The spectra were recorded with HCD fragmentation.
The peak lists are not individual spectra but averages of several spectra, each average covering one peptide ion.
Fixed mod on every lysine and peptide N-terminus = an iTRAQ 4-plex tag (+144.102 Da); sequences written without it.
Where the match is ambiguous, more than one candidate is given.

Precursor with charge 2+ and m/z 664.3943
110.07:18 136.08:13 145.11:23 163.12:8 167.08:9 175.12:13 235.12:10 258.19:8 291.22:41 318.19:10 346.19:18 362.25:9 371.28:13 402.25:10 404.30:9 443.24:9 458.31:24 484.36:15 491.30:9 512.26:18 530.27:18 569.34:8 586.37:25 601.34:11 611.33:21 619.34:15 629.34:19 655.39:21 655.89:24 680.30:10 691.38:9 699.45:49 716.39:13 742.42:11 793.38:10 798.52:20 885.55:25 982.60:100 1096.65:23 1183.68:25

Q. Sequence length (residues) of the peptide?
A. Its length is 11 residues.

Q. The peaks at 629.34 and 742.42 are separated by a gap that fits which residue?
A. The spacing of 113.08 matches leucine or isoleucine (L/I), whose residue mass is 113.08.

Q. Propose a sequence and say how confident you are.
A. SNPSVLQGLLR
Match probability: 99%
Could also be: nothing close

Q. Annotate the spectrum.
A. tag ion at 145.11 | y1+ at 175.12 | a2+ at 318.19 | b2+ at 346.19 | b3+ at 443.24 | y4+ at 458.31 | b4-H2O+ at 512.26 | b4+ at 530.27 | y5-NH3+ at 569.34 | y5+ at 586.37 | a5+ at 601.34 | b5-H2O+ at 611.33 | b5+ at 629.34 | precursor-H2O++ at 655.39 | precursor-NH3++ at 655.89 | y6+ at 699.45 | b6+ at 742.42 | y7+ at 798.52 | y8+ at 885.55 | y9+ at 982.60 | y10+ at 1096.65

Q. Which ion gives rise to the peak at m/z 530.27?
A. m/z: 530.27 | Ion: b4+ | Description: the first 4 residues (SNPS), charge 1+